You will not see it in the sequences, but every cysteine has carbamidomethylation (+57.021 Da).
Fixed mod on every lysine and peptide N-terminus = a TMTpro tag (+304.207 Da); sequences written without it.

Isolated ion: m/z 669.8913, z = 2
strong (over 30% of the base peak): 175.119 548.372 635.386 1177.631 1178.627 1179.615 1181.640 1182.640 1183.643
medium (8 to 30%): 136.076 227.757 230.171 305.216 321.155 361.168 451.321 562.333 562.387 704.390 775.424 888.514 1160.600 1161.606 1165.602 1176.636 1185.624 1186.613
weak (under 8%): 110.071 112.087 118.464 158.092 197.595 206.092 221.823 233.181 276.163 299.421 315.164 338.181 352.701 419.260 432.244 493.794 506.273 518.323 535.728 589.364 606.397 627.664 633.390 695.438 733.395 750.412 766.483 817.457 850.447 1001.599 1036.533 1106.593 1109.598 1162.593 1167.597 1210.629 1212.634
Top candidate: GGVADALLYR
ID confidence: 99%
Modified residues: only the fixed ones | Elemental formula: C54[13C]7H100N14[15N]2O17 | Precursor mass error: +3.9 ppm | Intensity explained: 33%
Explained peaks: 112.087 R-NH3 immonium; 136.076 Y immonium; 158.092 y1-NH3; 175.119 y1; 305.216 intact tag; 321.155 y2-NH3; 338.181 y2; 419.260 b2; 518.323 b3; 589.364 b4; 635.386 y5; 704.390 b5; 733.395 y6-NH3; 750.412 y6; 775.424 b6; 888.514 b7; 1001.599 b8

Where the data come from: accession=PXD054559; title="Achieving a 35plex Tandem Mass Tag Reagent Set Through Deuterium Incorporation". Source organism: Homo sapiens. The proteins had been digested by trypsin. For these spectra the fragmentation method was HCD.